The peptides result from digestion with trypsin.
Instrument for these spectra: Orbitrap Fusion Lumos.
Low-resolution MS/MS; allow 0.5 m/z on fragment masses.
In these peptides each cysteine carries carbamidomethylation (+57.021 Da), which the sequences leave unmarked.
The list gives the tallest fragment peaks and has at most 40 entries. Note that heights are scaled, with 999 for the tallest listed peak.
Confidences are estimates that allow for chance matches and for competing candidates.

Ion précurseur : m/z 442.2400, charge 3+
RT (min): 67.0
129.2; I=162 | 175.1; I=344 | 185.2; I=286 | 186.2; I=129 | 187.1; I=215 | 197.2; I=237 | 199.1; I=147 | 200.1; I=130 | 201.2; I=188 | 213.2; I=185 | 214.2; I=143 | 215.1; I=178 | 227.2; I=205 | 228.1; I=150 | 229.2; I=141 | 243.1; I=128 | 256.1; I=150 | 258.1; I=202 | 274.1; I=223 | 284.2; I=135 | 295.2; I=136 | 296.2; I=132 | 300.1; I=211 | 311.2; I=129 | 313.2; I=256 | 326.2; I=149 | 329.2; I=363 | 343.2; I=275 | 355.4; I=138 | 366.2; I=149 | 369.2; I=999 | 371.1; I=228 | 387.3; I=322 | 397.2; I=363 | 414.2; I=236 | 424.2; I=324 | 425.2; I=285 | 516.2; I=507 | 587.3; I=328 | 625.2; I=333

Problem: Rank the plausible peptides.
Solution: MQHLDIAELVR (99%)

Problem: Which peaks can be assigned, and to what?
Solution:
y1 175.1
b3 2+ 199.1
y2 274.1
b5 2+ 313.2
y3-H2O or a3 369.2
y3 387.3
b3 397.2
y4 516.2
y5 587.3
b5 625.2